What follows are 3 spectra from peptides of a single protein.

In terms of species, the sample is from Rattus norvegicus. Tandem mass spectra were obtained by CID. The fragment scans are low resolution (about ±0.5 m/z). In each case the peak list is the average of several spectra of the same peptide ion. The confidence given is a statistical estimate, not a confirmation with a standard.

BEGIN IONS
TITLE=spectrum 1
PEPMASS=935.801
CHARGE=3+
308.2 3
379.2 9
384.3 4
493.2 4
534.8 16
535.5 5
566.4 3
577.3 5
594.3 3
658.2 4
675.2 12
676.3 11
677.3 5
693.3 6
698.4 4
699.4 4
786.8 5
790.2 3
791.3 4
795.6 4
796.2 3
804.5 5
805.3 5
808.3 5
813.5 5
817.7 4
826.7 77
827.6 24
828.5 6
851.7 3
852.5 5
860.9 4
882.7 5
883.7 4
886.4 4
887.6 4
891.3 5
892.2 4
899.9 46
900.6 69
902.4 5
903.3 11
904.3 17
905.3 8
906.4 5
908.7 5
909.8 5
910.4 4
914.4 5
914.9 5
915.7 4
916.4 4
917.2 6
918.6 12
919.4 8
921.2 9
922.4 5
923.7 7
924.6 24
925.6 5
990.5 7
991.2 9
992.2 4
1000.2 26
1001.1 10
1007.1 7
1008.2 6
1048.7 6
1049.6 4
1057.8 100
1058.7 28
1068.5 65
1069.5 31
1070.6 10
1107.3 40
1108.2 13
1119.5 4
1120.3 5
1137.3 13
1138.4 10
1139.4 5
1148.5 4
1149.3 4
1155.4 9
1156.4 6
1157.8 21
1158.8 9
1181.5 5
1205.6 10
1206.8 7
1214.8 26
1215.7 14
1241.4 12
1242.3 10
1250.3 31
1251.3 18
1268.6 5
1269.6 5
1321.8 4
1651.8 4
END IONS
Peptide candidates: {"C(cam)FANTVNLSFPSAQSLPASDTHLTVK": 0.99}
Explained peaks: 698.4: y6, 813.5: y7, 1068.5: y10, 534.8: y10 2+, 1181.5: y11, 1268.6: y12, 1651.8: y16, 826.7: y16 2+, 899.9: y17 2+, 1000.2: y19 2+, 308.2: b2, 379.2: b3, 493.2: b4, 594.3: b5, 693.3: b6, 991.2: y19-H2O 2+, 675.2: b6-H2O, 902.4: b8-H2O, 903.3: b8-NH3, 1205.6: y23-NH3 2+ or y23-H2O 2+, 1069.5: y10 isotope, 1269.6: y12 isotope

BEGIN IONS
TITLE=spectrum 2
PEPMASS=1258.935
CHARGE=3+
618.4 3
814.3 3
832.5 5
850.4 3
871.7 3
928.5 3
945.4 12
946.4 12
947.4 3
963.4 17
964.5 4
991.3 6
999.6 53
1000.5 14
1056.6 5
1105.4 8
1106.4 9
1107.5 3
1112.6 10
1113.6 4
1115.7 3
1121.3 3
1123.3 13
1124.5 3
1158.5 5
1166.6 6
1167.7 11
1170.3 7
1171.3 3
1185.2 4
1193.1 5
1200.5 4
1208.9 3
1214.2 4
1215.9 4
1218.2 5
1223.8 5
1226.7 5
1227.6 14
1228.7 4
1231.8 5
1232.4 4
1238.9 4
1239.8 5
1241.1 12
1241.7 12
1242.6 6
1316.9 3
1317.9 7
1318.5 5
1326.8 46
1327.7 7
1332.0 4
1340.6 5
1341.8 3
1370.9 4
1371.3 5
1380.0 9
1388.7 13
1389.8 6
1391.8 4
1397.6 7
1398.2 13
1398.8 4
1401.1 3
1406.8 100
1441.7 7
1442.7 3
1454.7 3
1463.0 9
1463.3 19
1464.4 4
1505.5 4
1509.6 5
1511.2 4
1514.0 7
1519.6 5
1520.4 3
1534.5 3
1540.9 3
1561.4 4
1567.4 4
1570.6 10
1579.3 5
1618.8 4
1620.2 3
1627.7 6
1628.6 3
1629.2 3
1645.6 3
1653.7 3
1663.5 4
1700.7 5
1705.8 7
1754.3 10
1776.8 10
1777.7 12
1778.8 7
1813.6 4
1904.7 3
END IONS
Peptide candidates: {"EQTYNTLLC(cam)PQDAELQENWTLDLPANVVEGSAR": 0.99}
Explained peaks: 999.6: y10, 1112.6: y11, 1227.6: y12, 1340.6: y13, 1441.7: y14, 1056.6: y19 2+, 1214.2: y22 2+, 1326.8: y24 2+, 1406.8: y25 2+, 1463.3: y26 2+, 850.4: b7, 963.4: b8, 1776.8: b15, 1167.7: b19 2+, 1388.7: b23 2+, 1579.3: b27 2+, 945.4: b8-H2O, 1106.4: b9-NH3, 1570.6: y28 2+ or b27-H2O 2+, 964.5: b8 isotope, 1000.5: y10 isotope, 1107.5: b9-NH3 isotope, 1113.6: y11 isotope, 1228.7: y12 isotope, 1442.7: y14 isotope, 1777.7: b15 isotope

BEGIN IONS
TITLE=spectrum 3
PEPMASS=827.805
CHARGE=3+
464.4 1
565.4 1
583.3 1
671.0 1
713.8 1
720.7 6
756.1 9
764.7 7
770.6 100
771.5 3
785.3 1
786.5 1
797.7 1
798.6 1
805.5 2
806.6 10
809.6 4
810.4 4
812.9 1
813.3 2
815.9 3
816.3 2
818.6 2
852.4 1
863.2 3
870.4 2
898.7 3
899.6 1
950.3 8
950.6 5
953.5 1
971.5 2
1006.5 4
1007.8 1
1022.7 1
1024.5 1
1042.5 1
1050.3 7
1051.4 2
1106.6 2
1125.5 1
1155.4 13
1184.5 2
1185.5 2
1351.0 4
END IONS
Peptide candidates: {"ATPLSLCALTAVDQSVLLLKPEAK": 0.99}
Explained peaks: 720.7: y13 2+, 756.1: y14 2+, 806.6: y15 2+, 863.2: y16 2+, 898.7: y17 2+, 950.3: y18 2+, 1006.5: y19 2+, 1050.3: y20 2+, 1155.4: y22 2+, 770.6: y22 3+, 971.5: b10

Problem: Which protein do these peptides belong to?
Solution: Alpha-1-macroglobulin (A1m, Q63041).

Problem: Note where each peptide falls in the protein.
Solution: CFANTVNLSFPSAQSLPASDTHLTVK (562-587), ATPLSLCALTAVDQSVLLLKPEAK (588-611), EQTYNTLLCPQDAELQENWTLDLPANVVEGSAR (927-959).

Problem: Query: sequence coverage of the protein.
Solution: They account for 83 of the protein's 1500 residues (6%).